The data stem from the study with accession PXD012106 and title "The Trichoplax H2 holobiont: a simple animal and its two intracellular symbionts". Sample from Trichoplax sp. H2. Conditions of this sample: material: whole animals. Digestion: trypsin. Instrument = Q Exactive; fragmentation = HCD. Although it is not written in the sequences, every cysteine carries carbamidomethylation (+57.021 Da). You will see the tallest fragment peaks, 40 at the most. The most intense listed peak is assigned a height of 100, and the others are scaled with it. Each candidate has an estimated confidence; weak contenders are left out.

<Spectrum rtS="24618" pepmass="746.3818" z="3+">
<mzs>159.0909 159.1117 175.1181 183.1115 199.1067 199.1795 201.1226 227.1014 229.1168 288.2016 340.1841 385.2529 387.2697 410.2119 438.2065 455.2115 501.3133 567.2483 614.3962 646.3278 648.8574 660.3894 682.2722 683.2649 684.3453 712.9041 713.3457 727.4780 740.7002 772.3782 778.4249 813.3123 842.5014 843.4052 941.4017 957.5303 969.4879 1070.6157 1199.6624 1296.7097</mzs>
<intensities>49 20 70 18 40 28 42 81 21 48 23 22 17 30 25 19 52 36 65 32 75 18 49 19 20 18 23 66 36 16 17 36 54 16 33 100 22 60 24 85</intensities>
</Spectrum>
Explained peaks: 175.1181: y1 +R; 387.2697: y3 +LV; 501.3133: y4 +N; 614.3962: y5 +L; 727.4780: y6 +L; 842.5014: y7 +D; 957.5303: y8 +D; 1070.6157: y9 +I; 1199.6624: y10 +E; 1296.7097: y11 +P; 648.8574: y11^2; 712.9041: y12^2 +K; 778.4249: y13^2 +M; 646.3278: y16^3 +HED; 684.3453: y17^3 +N; 438.2065: b4; 567.2483: b5 +E; 682.2722: b6 +D; 813.3123: b7 +M; 941.4017: b8 +K; 159.1117: a2; 410.2119: a4; 740.7002: parent-NH3^3; 199.1067: int PE-CO; 201.1226: int ID-CO; 227.1014: int PE; 229.1168: int ID; 340.1841: int PEI; 455.2115: int PEID
Candidate: VSNHEDMKPEIDDLLNLVR (prob. 99%)
PTMs: none; Precursor mass error: +3.5 ppm; Protein: 26S proteasome non-ATPase regulatory subunit 2 (TRIADDRAFT_36957, B3RL38)